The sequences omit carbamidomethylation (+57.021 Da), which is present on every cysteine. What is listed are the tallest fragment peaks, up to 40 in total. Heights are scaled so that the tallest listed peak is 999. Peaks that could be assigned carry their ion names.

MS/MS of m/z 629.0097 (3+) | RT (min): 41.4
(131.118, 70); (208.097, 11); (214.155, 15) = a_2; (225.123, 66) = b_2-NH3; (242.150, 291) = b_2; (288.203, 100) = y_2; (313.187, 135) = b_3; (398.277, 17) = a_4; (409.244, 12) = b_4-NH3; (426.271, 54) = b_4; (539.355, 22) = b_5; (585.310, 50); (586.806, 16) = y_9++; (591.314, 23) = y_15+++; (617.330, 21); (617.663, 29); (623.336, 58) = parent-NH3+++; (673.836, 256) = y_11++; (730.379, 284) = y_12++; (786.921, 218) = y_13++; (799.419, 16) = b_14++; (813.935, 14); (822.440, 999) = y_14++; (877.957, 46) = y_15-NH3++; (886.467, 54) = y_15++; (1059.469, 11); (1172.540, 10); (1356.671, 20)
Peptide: LQALLSSLNQEERDLR (0.90)
Elemental formula: C79H137N25O28
Error: +0.4 ppm
Neutral mass: 1884.007 Da

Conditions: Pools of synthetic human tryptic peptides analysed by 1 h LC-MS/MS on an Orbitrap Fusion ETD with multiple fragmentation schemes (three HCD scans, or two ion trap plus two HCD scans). Sample conditions: run type: standard. Fragmented using HCD. These are synthetic peptides, not a digest.